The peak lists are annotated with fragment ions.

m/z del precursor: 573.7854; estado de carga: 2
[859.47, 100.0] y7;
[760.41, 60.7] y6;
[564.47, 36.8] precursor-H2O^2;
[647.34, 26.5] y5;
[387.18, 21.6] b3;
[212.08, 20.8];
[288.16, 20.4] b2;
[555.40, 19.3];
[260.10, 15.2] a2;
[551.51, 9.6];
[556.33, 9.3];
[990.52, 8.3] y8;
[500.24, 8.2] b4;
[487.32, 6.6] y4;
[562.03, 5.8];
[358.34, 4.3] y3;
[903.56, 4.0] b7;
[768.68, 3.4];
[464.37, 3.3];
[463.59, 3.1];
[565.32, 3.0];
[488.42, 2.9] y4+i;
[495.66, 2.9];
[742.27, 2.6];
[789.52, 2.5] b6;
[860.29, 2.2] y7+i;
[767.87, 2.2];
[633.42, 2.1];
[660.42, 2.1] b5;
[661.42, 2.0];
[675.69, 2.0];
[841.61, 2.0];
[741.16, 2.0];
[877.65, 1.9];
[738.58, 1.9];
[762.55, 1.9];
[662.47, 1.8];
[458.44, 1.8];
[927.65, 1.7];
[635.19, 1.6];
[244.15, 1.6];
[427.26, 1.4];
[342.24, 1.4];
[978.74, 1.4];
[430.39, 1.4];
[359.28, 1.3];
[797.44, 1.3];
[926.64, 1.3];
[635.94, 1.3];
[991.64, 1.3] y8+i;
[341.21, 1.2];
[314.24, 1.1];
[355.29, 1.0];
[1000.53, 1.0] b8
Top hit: [+57.0215]-VMVIC[+57.0215]ENPK, medium, 80%
Neutral mass: 1145.556 Da

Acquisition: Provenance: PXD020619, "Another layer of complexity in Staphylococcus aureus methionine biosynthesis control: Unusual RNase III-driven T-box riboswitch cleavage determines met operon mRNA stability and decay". Sample organism: Staphylococcus aureus subsp. aureus str. Newman. Recorded for this sample: strain: Newman; material: cells; medium: chemically defined medium without methionine; treatment: methionine addition after methionine deprivation; dose: 10 mM methionine. Proteolysis was carried out with trypsin. Fragment masses are of low resolution, good to about 0.5 m/z.